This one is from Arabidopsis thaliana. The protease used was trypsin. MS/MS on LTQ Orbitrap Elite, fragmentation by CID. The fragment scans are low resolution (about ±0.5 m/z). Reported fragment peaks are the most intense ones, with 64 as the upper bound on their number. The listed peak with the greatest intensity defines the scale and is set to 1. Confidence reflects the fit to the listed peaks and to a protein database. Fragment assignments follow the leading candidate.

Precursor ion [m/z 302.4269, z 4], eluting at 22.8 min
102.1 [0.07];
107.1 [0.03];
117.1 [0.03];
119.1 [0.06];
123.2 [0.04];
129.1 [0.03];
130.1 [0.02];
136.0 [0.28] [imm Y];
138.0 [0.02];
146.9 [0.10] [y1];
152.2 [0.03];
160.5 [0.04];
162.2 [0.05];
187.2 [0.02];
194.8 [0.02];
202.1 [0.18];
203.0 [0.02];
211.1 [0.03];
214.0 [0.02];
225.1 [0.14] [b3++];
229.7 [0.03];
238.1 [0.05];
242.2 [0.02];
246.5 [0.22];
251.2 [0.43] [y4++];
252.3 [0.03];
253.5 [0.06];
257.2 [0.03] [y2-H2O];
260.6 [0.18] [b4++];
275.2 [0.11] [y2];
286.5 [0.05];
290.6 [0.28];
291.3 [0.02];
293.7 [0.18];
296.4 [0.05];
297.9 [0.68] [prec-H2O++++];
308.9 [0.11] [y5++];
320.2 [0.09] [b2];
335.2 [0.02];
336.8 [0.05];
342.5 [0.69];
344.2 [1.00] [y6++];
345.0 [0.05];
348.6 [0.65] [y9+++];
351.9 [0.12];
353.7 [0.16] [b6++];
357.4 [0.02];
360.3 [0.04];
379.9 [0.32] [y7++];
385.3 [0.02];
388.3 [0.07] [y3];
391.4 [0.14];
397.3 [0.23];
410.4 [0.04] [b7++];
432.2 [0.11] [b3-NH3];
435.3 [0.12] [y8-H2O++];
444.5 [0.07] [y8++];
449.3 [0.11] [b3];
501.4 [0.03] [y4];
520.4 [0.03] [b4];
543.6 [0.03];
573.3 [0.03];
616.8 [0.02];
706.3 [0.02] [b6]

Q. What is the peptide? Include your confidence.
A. YREAADLIKK (very strong)

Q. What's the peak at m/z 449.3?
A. Identity of m/z 449.3: b3 - the first 3 residues (YRE), charge 1+.

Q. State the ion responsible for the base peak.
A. m/z 344.2 corresponds to y6++, i.e. the last 6 residues (ADLIKK), charge 2+.

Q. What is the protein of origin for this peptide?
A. Ribulose bisphosphate carboxylase/oxygenase activase, chloroplastic (RCA, P10896), residues 210 to 219 (shared; other genes: 1).

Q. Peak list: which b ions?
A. b2, b3, b4, b6 and b7.